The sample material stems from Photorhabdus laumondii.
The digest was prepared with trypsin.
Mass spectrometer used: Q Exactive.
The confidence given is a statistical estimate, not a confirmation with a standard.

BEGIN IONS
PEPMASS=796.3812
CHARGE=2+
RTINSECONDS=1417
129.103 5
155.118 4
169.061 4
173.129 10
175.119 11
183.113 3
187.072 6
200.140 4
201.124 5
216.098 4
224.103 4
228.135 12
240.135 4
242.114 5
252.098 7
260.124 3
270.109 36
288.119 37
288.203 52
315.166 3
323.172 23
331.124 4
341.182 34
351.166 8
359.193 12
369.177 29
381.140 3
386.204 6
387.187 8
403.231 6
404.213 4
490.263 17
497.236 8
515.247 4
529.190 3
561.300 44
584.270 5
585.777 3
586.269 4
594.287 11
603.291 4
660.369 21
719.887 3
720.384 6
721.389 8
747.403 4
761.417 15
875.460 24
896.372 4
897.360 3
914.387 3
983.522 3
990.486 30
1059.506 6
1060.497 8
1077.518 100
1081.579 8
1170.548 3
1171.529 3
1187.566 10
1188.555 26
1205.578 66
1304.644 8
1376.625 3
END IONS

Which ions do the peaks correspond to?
[(175.119, "y1"), (288.203, "y2"), (403.231, "y3"), (490.263, "y4"), (561.300, "y5"), (660.369, "y6"), (761.417, "y7"), (875.460, "y8"), (990.486, "y9"), (1077.518, "y10"), (1205.578, "y11"), (603.291, "y11²⁺"), (1304.644, "y12"), (187.072, "b2"), (288.119, "b3"), (387.187, "b4"), (515.247, "b5"), (386.204, "y3-NH3"), (1059.506, "y10-H2O"), (1060.497, "y10-NH3"), (1187.566, "y11-H2O"), (1188.555, "y11-NH3"), (594.287, "y11-H2O²⁺"), (169.061, "b2-H2O"), (270.109, "b3-H2O"), (369.177, "b4-H2O"), (497.236, "b5-H2O"), (584.270, "b6-H2O"), (914.387, "b9-H2O"), (1171.529, "b12-H2O"), (260.124, "a3"), (359.193, "a4"), (173.129, "internal TV-CO"), (183.113, "internal TV-H2O"), (200.140, "internal VQ-CO"), (201.124, "internal TV"), (216.098, "internal QS"), (228.135, "internal VQ"), (315.166, "internal VQS"), (331.124, "internal QSD")]

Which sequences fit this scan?
EGTVQSDNTVASDLR
ID confidence: almost certain

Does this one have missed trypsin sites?
No site was missed.